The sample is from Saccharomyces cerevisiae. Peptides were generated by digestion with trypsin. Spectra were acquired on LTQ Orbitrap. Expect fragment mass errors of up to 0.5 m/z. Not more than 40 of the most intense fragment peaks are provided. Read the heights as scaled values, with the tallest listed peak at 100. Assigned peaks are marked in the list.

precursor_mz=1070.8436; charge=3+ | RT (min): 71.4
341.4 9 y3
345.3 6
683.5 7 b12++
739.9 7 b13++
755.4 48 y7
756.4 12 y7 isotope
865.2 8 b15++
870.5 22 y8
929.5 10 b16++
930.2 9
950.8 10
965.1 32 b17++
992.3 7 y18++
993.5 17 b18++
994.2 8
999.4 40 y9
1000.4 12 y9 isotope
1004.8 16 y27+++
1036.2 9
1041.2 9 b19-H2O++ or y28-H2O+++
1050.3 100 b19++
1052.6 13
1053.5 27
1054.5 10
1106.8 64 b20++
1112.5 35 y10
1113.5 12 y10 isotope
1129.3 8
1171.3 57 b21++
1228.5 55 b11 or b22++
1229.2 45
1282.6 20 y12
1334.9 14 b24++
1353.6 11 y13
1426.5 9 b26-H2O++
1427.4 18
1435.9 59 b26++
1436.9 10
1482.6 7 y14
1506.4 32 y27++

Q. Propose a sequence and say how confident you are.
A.
1. AKPWSTDENQAHISYEAGILEDPDTTPPK: high, 99%

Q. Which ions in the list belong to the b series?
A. b12, b13, b15, b16, b17, b18, b19, b20, b21, b24 and b26.

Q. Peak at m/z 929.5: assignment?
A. Peak m/z 929.5 -> b16++: the first 16 residues (AKPWSTDENQAHISYE), charge 2+.

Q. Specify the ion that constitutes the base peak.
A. It is b19++ at m/z 1050.3: the first 19 residues (AKPWSTDENQAHISYEAGI), charge 2+.

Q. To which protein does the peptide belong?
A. Argininosuccinate synthase (ARG1, P22768), residues 175 to 203.